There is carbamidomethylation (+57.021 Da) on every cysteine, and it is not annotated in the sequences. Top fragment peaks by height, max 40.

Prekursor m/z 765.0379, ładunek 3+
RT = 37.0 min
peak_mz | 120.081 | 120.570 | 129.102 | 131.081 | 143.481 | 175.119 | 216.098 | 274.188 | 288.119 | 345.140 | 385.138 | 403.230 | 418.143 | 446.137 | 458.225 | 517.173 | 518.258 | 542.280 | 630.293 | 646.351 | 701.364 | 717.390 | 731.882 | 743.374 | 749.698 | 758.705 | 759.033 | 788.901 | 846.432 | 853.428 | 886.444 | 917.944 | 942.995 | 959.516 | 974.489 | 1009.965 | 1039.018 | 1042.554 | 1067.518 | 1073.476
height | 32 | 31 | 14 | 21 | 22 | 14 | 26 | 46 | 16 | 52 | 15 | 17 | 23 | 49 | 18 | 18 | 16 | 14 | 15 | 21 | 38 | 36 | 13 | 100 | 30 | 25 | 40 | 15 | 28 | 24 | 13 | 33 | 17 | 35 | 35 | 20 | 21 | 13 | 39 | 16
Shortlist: unidentified
Precursor neutral mass: 2292.092 Da

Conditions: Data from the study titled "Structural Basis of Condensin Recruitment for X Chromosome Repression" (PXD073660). Material from Caenorhabditis elegans was analysed. Conditions of this sample: treatment: BS3 cross-linking; dose: 0.5 mM BS3; extract: in-gel trypsin digest of cross-linked bands. Enzyme used for proteolysis: trypsin. The measurements were made on Orbitrap Ascend.